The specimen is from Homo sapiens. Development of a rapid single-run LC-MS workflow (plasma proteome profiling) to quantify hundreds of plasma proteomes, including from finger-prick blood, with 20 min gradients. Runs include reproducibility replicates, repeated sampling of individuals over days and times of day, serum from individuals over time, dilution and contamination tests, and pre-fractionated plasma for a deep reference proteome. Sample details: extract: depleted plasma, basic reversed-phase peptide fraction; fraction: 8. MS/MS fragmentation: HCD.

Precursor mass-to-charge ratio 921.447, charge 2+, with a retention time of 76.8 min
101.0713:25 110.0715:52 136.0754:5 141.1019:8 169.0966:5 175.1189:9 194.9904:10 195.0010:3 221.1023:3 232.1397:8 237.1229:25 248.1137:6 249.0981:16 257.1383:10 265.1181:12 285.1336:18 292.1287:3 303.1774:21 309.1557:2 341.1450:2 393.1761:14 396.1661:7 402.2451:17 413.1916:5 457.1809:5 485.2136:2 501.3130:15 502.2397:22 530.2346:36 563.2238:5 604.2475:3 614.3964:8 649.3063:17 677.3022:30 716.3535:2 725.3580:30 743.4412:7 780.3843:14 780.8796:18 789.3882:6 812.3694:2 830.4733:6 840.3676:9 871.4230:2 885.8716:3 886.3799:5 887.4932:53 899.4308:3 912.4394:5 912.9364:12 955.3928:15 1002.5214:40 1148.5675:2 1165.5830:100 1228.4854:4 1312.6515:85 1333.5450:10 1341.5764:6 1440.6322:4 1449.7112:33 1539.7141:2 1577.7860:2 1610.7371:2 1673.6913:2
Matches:
1) TYQHFYDGSEIVVAGR - high, 99%
Mods: none; Theoretical neutral mass: 1840.8744 Da; Share of listed intensity explained: 89%; Source protein: Inter-alpha-trypsin inhibitor heavy chain H3 (ITIH3, Q06033); Taxon: Homo sapiens
Peak assignments:
101.0713 25 Q immonium
110.0715 52 H immonium
136.0754 5 Y immonium
141.1019 8 unassigned
169.0966 5 unassigned
175.1189 9 y1
194.9904 10 unassigned
195.0010 3 unassigned
221.1023 3 unassigned
232.1397 8 y2
237.1229 25 a2
248.1137 6 unassigned
249.0981 16 unassigned
257.1383 10 internal HF-CO
265.1181 12 b2
285.1336 18 internal HF
292.1287 3 internal YQ
303.1774 21 y3
309.1557 2 unassigned
341.1450 2 unassigned
393.1761 14 b3
396.1661 7 unassigned
402.2451 17 y4
413.1916 5 internal QHF
457.1809 5 unassigned
485.2136 2 unassigned
501.3130 15 y5
502.2397 22 a4
530.2346 36 b4
563.2238 5 internal HFYD
604.2475 3 unassigned
614.3964 8 y6
649.3063 17 a5
677.3022 30 b5
716.3535 2 y13-H2O(2+)
725.3580 30 y13(2+)
743.4412 7 y7
780.3843 14 y14-H2O(2+)
780.8796 18 y14-NH3(2+)
789.3882 6 y14(2+)
812.3694 2 a6
830.4733 6 y8
840.3676 9 b6
871.4230 2 unassigned
885.8716 3 unassigned
886.3799 5 unassigned
887.4932 53 y9
899.4308 3 unassigned
912.4394 5 parent-H2O(2+)
912.9364 12 parent-NH3(2+)
955.3928 15 b7
1002.5214 40 y10
1148.5675 2 unassigned
1165.5830 100 y11
1228.4854 4 b10
1312.6515 85 y12
1333.5450 10 unassigned
1341.5764 6 b11
1440.6322 4 b12
1449.7112 33 y13
1539.7141 2 b13
1577.7860 2 unassigned
1610.7371 2 b14
1673.6913 2 unassigned